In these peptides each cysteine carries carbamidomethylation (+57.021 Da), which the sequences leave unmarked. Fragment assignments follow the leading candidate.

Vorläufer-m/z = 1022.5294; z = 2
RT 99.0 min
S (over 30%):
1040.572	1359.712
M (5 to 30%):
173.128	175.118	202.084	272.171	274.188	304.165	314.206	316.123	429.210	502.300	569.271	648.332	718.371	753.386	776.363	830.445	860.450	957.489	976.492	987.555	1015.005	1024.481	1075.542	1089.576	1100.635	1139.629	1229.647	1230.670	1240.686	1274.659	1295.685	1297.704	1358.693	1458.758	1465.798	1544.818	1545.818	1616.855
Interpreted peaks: y(1) at 175.118 | b(2) at 202.084 | y(2) at 274.188 | b(3) at 316.123 | b(4) at 429.210 | y(4) at 502.300 | b(6)-18 at 569.271 | y(8) at 987.555 | y(9) at 1100.635 | y(11) at 1358.693 | y(13) at 1544.818 | y(13) iso1 at 1545.818
Peptide: NSNLASVEELKEIDVEVR, 99%
Precursor error: -2.0 ppm
Source protein: Pyruvate dehydrogenase E1 component subunit alpha, somatic form, mitochondrial (PDHA1, P08559)
Stretches of unproven order: N1-S2, S6-V7, K11-D14, V15-E16

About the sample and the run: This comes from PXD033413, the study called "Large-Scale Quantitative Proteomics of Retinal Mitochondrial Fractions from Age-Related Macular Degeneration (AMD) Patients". The sample was sourced from Homo sapiens. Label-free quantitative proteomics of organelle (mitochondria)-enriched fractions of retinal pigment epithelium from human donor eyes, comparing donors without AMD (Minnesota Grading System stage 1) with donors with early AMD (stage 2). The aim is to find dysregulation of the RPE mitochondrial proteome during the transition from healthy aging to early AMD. RPE pellets freeze/thawed, differential centrifugation to organelle-enriched fraction; surfactant cocktail extraction, precipitation, on-pellet tryptic digestion; nano-LC (65 cm C18, 180 min) Orbitrap Fusion Lumos DDA, HCD, 240k MS1 (IonStar label-free). Recorded for this sample: material: retinal pigment epithelium, organelle-enriched fraction; clinical group: no AMD (Minnesota Grading System stage 1). The proteins had been digested by trypsin. MS used: Orbitrap Fusion Lumos.